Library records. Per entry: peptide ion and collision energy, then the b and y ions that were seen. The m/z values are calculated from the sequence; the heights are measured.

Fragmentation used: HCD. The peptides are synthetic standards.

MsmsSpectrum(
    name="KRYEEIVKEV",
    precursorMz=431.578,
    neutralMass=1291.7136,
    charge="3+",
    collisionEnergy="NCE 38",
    productMz=[118.086, 247.129, 285.203, 289.158, 353.680, 375.224, 410.222, 448.267, 474.292, 577.309, 706.352, 716.419, 819.436, 918.504],
    rel=[0.41, 0.03, 0.12, 0.03, 0.09, 0.41, 0.06, 0.06, 0.16, 0.31, 1.00, 0.03, 0.47, 0.25],
    ann=["y(1)", "y(2)", "b(2)", "b(4) 2+", "b(5) 2+", "y(3)", "b(6) 2+", "b(3)", "y(4)", "b(4)", "b(5)", "y(6)", "b(6)", "b(7)"]
)

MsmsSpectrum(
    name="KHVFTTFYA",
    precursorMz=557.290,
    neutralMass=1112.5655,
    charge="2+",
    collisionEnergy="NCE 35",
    productMz=[253.118, 266.161, 307.176, 357.700, 365.230, 431.235, 512.298, 512.766, 613.346, 714.393, 861.462, 1024.525],
    rel=[1.00, 0.21, 0.01, 0.05, 0.22, 0.08, 0.17, 0.01, 0.10, 0.28, 0.62, 0.03],
    ann=["y(2)", "b(2)", "b(5) 2+", "b(6) 2+", "b(3)", "b(7) 2+", "b(4)", "b(8) 2+", "b(5)", "b(6)", "b(7)", "b(8)"]
)

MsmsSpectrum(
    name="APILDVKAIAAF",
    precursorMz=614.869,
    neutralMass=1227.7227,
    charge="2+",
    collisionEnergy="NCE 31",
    productMz=[166.086, 169.097, 237.123, 282.181, 308.160, 369.231, 395.265, 404.750, 421.245, 461.292, 492.282, 496.811, 510.292, 532.329, 579.350, 609.361, 620.377, 719.445, 737.456, 808.493, 834.472, 921.577, 947.556, 992.614, 1060.640, 1063.651, 1157.693],
    rel=[1.00, 0.88, 0.54, 0.62, 0.10, 0.03, 0.25, 0.08, 0.03, 0.06, 0.04, 0.17, 0.20, 0.06, 0.42, 0.19, 0.15, 0.16, 0.09, 0.20, 0.36, 0.20, 0.41, 0.23, 0.15, 0.12, 0.01],
    ann=["y(1)", "b(2)", "y(2)", "b(3)", "y(3)", "b(7) 2+", "b(4)", "b(8) 2+", "y(4)", "b(9) 2+", "y(5)", "b(10) 2+", "b(5)", "b(11) 2+", "y(11) 2+", "b(6)", "y(6)", "y(7)", "b(7)", "b(8)", "y(8)", "b(9)", "y(9)", "b(10)", "y(10)", "b(11)", "y(11)"]
)

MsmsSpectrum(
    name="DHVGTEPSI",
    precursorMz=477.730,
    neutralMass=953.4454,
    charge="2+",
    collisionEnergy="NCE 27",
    productMz=[132.102, 219.134, 253.093, 316.187, 320.140, 352.162, 409.183, 412.183, 510.231, 639.273, 823.358],
    rel=[0.40, 0.14, 0.22, 0.58, 0.04, 0.18, 0.06, 0.06, 0.12, 1.00, 0.22],
    ann=["y(1)", "y(2)", "b(2)", "y(3)", "b(6) 2+", "b(3)", "b(4)", "b(8) 2+", "b(5)", "b(6)", "b(8)"]
)

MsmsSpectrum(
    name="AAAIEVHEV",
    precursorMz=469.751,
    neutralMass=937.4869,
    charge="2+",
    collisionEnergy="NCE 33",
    productMz=[118.086, 143.081, 214.119, 327.203, 363.195, 384.188, 483.256, 612.299, 725.383, 796.420, 867.457],
    rel=[0.15, 1.00, 0.40, 0.02, 0.09, 0.96, 0.33, 0.62, 0.32, 0.36, 0.06],
    ann=["y(1)", "b(2)", "b(3)", "b(4)", "y(6) 2+", "y(3)", "y(4)", "y(5)", "y(6)", "y(7)", "y(8)"]
)

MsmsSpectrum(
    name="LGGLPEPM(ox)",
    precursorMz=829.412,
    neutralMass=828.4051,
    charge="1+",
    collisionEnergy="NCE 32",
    productMz=[166.053, 228.134, 263.106, 341.218, 392.149, 438.271, 489.201, 567.314],
    rel=[0.04, 0.08, 1.00, 0.04, 0.01, 0.01, 0.25, 0.05],
    ann=["y(1)", "b(3)", "y(2)", "b(4)", "y(3)", "b(5)", "y(4)", "b(6)"]
)

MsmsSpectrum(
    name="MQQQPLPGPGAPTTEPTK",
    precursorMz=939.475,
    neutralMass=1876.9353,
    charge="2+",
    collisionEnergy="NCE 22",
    productMz=[147.113, 260.106, 345.213, 388.165, 516.224, 576.798, 613.276, 681.867, 726.360, 745.896, 773.404, 809.925, 823.413, 880.435, 998.515, 1055.537, 1105.546, 1152.589, 1265.674, 1362.726, 1404.694, 1490.785, 1533.737, 1618.844],
    rel=[0.01, 0.08, 0.14, 0.10, 0.47, 0.03, 0.03, 0.06, 0.48, 0.09, 0.14, 0.22, 0.01, 0.05, 0.08, 0.04, 0.12, 1.00, 0.04, 0.83, 0.01, 0.05, 0.09, 0.03],
    ann=["y(1)", "b(2)", "y(3)", "b(3)", "b(4)", "y(12) 2+", "b(5)", "y(14) 2+", "b(6)", "y(15) 2+", "y(7)", "y(16) 2+", "b(7)", "b(8)", "y(10)", "y(11)", "b(11)", "y(12)", "y(13)", "y(14)", "b(14)", "y(15)", "b(15)", "y(16)"]
)

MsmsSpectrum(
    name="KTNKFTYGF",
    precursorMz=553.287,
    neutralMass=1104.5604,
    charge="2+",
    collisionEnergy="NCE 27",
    productMz=[166.086, 223.108, 230.150, 344.193, 360.706, 386.171, 442.237, 470.748, 472.288, 487.219, 619.356, 634.287, 720.404, 762.382, 876.425, 883.467, 940.489, 977.473],
    rel=[0.47, 0.81, 0.12, 0.13, 0.03, 0.33, 0.34, 0.24, 0.27, 0.10, 0.15, 0.14, 0.33, 0.12, 0.46, 0.46, 0.21, 1.00],
    ann=["y(1)", "y(2)", "b(2)", "b(3)", "b(6) 2+", "y(3)", "b(7) 2+", "b(8) 2+", "b(4)", "y(4)", "b(5)", "y(5)", "b(6)", "y(6)", "y(7)", "b(7)", "b(8)", "y(8)"]
)

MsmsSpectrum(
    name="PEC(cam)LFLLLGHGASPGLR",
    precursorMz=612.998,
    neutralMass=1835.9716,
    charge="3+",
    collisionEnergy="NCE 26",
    productMz=[227.103, 387.133, 397.717, 426.228, 482.770, 500.217, 529.309, 539.312, 590.813, 595.854, 600.346, 657.368, 669.388, 725.930, 760.370, 794.427, 805.945, 851.448, 870.467, 873.454, 964.532, 1043.559],
    rel=[0.28, 0.12, 0.16, 0.16, 0.08, 0.08, 0.04, 0.08, 0.08, 0.12, 0.04, 0.24, 0.28, 0.24, 0.08, 0.08, 1.00, 0.16, 0.40, 0.04, 0.08, 0.04],
    ann=["b(2)", "b(3)", "y(8) 2+", "y(9) 2+", "y(10) 2+", "b(4)", "y(5)", "y(11) 2+", "b(10) 2+", "y(12) 2+", "y(6)", "y(7)", "y(13) 2+", "y(14) 2+", "b(6)", "y(8)", "y(15) 2+", "y(9)", "y(16) 2+", "b(7)", "y(10)", "b(9)"]
)

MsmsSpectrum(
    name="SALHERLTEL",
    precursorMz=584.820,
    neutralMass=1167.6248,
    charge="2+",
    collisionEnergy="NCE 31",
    productMz=[132.102, 159.076, 261.145, 272.160, 347.685, 362.192, 404.227, 409.219, 449.243, 454.751, 505.785, 519.272, 538.262, 541.304, 631.377, 694.363, 760.420, 807.447, 897.479, 908.495, 1010.563, 1037.537],
    rel=[0.19, 0.22, 0.04, 0.08, 0.05, 0.03, 0.08, 0.16, 1.00, 0.31, 0.62, 0.75, 0.06, 0.13, 0.17, 0.06, 0.56, 0.10, 0.70, 0.10, 0.17, 0.11],
    ann=["y(1)", "b(2)", "y(2)", "b(3)", "b(6) 2+", "y(3)", "b(7) 2+", "b(4)", "y(7) 2+", "b(8) 2+", "y(8) 2+", "b(9) 2+", "b(5)", "y(9) 2+", "y(5)", "b(6)", "y(6)", "b(7)", "y(7)", "b(8)", "y(8)", "b(9)"]
)

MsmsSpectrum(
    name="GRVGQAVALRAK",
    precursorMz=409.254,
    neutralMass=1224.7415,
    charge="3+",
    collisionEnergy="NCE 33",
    productMz=[147.113, 214.130, 218.150, 244.171, 249.643, 279.690, 285.161, 313.198, 329.224, 370.220, 374.251, 487.335, 498.278, 504.807, 558.372, 569.315, 657.441, 668.384, 728.478],
    rel=[0.03, 0.03, 0.02, 0.01, 0.03, 0.08, 0.06, 0.01, 0.04, 0.08, 0.06, 0.26, 0.32, 0.02, 1.00, 0.58, 0.17, 0.04, 0.05],
    ann=["y(1)", "b(2)", "y(2)", "y(4) 2+", "b(5) 2+", "y(5) 2+", "b(6) 2+", "b(3)", "y(6) 2+", "b(4)", "y(3)", "y(4)", "b(5)", "b(10) 2+", "y(5)", "b(6)", "y(6)", "b(7)", "y(7)"]
)

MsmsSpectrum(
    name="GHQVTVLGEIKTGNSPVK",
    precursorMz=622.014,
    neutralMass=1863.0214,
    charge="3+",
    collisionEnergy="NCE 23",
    productMz=[195.088, 323.146, 622.331, 702.378, 721.914, 771.448, 835.478],
    rel=[0.03, 0.01, 1.00, 0.01, 0.02, 0.03, 0.07],
    ann=["b(2)", "b(3)", "b(6)", "y(7)", "y(14) 2+", "y(15) 2+", "y(16) 2+"]
)